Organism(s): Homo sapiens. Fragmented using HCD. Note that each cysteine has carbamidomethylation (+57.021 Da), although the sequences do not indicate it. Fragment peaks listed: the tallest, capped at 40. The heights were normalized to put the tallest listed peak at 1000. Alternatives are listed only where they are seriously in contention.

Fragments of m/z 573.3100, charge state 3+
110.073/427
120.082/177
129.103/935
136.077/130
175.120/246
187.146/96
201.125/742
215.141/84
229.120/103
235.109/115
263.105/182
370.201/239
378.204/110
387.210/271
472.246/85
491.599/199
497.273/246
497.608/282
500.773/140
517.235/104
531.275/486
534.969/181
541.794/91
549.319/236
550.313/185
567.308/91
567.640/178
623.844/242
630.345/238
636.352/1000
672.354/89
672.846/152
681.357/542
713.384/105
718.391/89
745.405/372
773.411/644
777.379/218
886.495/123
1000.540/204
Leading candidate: DLKDFVNLHSFQVR
Reliability: 99%
Mods: none
Precursor error: +7.8 ppm
Intensity explained: 72%
Bonds covered: 11 of 13
Species: Homo sapiens
Precursor neutral mass: 1716.908 Da
Order taken from the database: F11-V13
What each peak is: {"immonium H": 110.073, "immonium F": 120.082, "y1": 175.120, "a2": 201.125, "b2": 229.120, "internal SF": 235.109, "internal DF": 263.105, "y6-18^2": 378.204, "y6^2": 387.210, "b4": 472.246, "y12^3": 497.273, "y12^3 13C": 497.608, "y8^2": 500.773, "y13^3": 534.969, "b9^2": 541.794, "y4": 549.319, "y9^2": 550.313, "prec-18^3": 567.308, "prec-17^3": 567.640, "y10^2": 623.844, "y5": 636.352, "y11-18^2": 672.354, "y11-17^2": 672.846, "y11^2": 681.357, "y12^2": 745.405, "y6": 773.411, "y7": 886.495, "y8": 1000.540}